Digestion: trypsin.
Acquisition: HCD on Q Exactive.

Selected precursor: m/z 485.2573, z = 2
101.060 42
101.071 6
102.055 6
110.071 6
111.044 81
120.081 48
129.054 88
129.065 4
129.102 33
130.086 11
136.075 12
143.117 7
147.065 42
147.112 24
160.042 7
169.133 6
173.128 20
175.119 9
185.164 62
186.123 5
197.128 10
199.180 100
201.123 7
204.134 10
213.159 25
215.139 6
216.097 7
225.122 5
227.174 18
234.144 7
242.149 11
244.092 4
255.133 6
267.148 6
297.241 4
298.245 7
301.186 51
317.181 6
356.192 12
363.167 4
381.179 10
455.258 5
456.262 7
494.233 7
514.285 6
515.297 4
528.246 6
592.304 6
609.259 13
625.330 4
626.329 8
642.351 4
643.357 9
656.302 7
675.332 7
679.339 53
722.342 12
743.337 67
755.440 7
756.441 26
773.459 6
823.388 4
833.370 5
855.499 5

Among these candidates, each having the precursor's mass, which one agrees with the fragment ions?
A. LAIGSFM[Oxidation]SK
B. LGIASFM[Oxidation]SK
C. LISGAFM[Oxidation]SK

LISGAFM[Oxidation]SK, listed as C. Match counts for b and y ions: 5 for A, 5 for B and 7 for C.

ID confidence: secure
Peak labels: 120.081 (Imm-F) | 129.102 (y1-18) | 130.086 (y1-17) | 147.112 (y1) | 199.180 (a2) | 216.097 (int(SGA)) | 227.174 (b2) | 234.144 (y2) | 317.181 (y3-64) | 363.167 (y3-18) | 381.179 (y3) | 528.246 (y4) | 592.304 (y6-64) | 656.302 (y6) | 679.339 (y7-64) | 743.337 (y7)